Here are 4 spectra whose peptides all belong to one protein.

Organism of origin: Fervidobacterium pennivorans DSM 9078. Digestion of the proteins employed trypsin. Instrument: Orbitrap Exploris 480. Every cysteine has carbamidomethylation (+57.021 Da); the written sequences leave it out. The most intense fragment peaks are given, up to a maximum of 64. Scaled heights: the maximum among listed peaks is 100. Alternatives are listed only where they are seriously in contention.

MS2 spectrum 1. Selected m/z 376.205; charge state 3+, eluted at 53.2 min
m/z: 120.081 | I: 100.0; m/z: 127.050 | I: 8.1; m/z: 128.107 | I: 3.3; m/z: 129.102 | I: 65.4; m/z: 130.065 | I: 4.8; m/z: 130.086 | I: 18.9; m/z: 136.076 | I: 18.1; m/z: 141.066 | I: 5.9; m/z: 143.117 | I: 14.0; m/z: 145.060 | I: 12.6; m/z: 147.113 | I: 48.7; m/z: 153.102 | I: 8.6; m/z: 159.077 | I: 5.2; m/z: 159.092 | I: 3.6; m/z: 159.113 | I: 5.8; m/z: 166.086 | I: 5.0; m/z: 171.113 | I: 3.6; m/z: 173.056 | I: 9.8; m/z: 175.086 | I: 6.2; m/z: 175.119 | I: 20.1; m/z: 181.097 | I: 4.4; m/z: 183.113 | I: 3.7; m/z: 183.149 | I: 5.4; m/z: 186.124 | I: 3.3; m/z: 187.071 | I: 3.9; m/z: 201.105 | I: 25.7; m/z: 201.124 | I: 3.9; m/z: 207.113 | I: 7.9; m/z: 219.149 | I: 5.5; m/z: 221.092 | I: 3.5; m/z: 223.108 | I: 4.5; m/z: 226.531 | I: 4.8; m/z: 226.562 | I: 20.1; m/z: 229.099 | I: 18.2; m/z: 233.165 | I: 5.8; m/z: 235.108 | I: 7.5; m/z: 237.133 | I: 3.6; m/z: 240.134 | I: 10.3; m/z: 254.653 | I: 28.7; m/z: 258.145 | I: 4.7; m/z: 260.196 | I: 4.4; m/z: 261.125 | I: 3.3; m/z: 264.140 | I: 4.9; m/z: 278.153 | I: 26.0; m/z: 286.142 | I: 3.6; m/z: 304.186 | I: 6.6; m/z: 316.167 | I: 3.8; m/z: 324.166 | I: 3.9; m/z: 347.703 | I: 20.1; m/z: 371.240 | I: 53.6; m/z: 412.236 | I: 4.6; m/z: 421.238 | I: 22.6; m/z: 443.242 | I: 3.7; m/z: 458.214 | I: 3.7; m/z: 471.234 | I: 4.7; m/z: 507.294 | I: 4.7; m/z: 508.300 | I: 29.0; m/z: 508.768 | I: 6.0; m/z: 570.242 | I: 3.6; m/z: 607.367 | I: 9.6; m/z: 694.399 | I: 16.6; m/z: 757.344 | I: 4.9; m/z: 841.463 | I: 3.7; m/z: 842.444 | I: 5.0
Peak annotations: 175.119 -> y1 +R, 371.240 -> y3 +PV, 186.124 -> y3^2+, 508.300 -> y4 +H, 254.653 -> y4^2+, 607.367 -> y5 +V, 304.186 -> y5^2+, 694.399 -> y6 +S, 347.703 -> y6^2+, 841.463 -> y7 +F, 421.238 -> y7^2+, 173.056 -> b2 +DG, 286.142 -> b3 +L, 412.236 -> y7-H2O^2+, 145.060 -> a2, 258.145 -> a3, 143.117 -> int. GL-CO, 171.113 -> int. GL, 207.113 -> int. FS-CO, 235.108 -> int. FS, 237.133 -> int. VH, 324.166 -> int. SVH, 471.234 -> int. FSVH, 120.081 -> imm F
Candidate: DGLFSVHPVR
Confidence in the match: almost certain, 99%
Close rivals: none in contention

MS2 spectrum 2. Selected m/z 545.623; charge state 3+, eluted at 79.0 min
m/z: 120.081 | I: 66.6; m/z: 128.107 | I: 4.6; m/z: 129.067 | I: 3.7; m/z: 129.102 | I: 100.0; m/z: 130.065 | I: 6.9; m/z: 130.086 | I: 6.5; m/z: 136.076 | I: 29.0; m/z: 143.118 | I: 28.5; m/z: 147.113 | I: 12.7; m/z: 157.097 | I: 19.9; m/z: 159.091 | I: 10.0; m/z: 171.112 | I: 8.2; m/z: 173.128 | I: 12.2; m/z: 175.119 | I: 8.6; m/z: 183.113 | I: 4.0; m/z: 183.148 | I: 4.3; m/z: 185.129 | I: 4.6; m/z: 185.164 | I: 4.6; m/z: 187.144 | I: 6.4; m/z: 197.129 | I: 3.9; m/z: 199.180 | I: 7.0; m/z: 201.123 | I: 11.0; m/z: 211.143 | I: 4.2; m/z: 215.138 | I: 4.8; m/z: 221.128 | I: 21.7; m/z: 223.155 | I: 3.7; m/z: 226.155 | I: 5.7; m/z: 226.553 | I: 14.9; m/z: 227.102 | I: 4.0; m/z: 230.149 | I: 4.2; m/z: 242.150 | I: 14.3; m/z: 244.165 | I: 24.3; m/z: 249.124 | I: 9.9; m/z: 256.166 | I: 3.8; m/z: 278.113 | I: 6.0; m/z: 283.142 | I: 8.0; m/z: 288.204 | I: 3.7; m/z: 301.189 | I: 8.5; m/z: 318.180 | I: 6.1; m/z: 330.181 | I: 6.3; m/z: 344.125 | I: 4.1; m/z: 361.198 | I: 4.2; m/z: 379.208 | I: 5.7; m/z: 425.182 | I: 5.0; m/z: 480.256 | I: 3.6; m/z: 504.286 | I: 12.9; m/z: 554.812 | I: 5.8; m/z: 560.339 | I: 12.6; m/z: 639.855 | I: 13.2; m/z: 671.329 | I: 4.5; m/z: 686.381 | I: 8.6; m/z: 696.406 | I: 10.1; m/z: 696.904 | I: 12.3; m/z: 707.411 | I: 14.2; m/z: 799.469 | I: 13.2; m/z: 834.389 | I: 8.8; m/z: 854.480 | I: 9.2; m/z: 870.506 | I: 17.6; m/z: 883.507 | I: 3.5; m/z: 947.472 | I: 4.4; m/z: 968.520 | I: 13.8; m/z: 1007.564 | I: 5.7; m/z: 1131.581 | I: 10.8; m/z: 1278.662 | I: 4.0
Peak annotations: 147.113 -> y1 +K, 244.165 -> y2 +P, 560.339 -> y5 +STK, 707.411 -> y6 +F, 854.480 -> y7 +F, 968.520 -> y8 +N, 1131.581 -> y9 +Y, 1278.662 -> y10 +F, 157.097 -> b2 +GV, 256.166 -> b3 +V, 504.286 -> b5 +TF, 130.086 -> y1-NH3, 226.155 -> y2-H2O, 129.102 -> a2, 173.128 -> int. VT-CO, 183.113 -> int. VT-H2O, 201.123 -> int. VT, 221.128 -> int. TF-CO, 230.149 -> int. TK, 249.124 -> int. TF, 278.113 -> int. YN, 425.182 -> int. FYN, 120.081 -> imm F, 136.076 -> imm Y
Candidate: GVVTFYNFFSTKPK
Confidence in the match: almost certain, 99%
Close rivals: none in contention

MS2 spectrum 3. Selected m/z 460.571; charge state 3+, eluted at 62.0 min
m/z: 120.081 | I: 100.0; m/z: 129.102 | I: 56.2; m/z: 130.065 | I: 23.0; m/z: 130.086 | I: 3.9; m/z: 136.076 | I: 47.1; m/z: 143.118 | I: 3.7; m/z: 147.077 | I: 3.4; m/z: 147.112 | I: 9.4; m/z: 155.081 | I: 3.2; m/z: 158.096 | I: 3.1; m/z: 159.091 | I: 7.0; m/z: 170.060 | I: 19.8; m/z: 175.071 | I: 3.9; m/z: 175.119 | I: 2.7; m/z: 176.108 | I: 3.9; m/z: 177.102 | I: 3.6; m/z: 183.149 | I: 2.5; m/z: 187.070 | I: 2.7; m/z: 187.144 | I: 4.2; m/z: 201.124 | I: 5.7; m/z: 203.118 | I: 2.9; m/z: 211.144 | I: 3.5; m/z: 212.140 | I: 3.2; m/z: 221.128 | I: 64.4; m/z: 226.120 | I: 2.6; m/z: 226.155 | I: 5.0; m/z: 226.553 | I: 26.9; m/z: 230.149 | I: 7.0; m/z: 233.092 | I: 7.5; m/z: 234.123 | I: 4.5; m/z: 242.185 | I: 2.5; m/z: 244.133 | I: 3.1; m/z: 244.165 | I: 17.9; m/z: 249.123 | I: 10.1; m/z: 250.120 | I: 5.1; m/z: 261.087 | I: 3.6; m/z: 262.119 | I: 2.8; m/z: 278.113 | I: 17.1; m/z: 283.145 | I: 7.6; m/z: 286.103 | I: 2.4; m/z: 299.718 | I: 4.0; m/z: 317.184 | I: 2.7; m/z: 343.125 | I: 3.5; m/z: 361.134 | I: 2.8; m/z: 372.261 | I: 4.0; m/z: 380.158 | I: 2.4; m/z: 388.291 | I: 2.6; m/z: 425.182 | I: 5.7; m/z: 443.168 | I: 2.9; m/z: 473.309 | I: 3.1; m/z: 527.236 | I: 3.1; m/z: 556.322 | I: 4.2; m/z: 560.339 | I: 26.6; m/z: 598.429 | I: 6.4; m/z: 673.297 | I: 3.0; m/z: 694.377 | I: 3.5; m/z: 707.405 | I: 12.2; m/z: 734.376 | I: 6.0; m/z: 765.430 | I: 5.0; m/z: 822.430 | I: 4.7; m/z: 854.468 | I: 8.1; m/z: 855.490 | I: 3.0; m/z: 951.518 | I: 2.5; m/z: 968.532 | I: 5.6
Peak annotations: 147.112 -> y1 +K, 244.165 -> y2 +P, 372.261 -> y3 +K, 473.309 -> y4 +T, 560.339 -> y5 +S, 707.405 -> y6 +F, 854.468 -> y7 +F, 968.532 -> y8 +N, 249.123 -> b2 +TF, 673.297 -> b5 +YNF, 129.102 -> y1-H2O, 130.086 -> y1-NH3, 226.155 -> y2-H2O, 221.128 -> a2, 212.140 -> int. TK-H2O, 230.149 -> int. TK, 234.123 -> int. NF-CO, 250.120 -> int. YN-CO, 262.119 -> int. NF, 278.113 -> int. YN, 317.184 -> int. STK, 425.182 -> int. FYN, 120.081 -> imm F, 136.076 -> imm Y
Candidate: TFYNFFSTKPK
Confidence in the match: almost certain, 99%
Close rivals: none in contention

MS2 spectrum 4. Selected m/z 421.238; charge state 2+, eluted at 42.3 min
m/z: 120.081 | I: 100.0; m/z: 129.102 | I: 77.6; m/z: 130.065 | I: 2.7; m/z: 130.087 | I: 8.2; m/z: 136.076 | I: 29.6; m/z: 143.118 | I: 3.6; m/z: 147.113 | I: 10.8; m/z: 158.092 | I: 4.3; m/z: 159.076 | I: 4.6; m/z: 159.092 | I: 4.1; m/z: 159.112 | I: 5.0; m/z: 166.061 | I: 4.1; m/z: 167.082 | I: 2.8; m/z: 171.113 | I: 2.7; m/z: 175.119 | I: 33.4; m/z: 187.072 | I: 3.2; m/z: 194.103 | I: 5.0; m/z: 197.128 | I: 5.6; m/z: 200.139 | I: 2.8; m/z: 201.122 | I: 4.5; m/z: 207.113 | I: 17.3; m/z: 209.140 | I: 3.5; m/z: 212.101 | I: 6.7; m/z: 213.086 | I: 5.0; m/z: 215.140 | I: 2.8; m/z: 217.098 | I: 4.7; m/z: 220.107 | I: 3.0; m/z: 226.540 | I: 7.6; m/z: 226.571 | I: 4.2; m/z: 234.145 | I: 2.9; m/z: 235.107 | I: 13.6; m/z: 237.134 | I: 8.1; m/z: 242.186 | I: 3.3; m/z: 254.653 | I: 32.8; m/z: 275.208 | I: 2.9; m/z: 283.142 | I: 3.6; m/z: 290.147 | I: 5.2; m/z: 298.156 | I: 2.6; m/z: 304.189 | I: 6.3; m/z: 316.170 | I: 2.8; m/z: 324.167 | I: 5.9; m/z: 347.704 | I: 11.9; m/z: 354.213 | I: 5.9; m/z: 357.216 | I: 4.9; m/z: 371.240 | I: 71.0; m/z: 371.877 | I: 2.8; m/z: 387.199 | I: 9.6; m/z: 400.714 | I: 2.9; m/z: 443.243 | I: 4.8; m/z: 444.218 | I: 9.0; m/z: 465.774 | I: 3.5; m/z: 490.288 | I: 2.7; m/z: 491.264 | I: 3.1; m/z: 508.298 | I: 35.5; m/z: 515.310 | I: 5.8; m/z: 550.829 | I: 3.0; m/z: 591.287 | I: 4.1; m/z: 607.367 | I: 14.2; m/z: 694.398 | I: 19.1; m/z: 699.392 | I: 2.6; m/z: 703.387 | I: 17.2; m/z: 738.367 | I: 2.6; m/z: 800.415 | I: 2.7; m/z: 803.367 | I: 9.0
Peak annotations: 175.119 -> y1 +R, 371.240 -> y3 +PV, 508.298 -> y4 +H, 254.653 -> y4^2+, 607.367 -> y5 +V, 304.189 -> y5^2+, 694.398 -> y6 +S, 347.704 -> y6^2+, 235.107 -> b2 +FS, 158.092 -> y1-NH3, 354.213 -> y3-NH3, 490.288 -> y4-H2O, 217.098 -> b2-H2O, 207.113 -> a2, 197.128 -> int. PV, 209.140 -> int. VH-CO, 237.134 -> int. VH, 324.167 -> int. SVH, 120.081 -> imm F
Candidate: FSVHPVR
Confidence in the match: almost certain, 98%
Close rivals: none in contention

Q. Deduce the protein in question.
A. NADH:ubiquinone oxidoreductase 24 kD subunit (Ferpe_1121, H9UCH9).

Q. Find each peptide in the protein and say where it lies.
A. GVVTFYNFFSTKPK (63-76), TFYNFFSTKPK (66-76), DGLFSVHPVR (115-124), FSVHPVR (118-124).

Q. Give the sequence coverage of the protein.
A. 24 of 164 residues, which is 15%.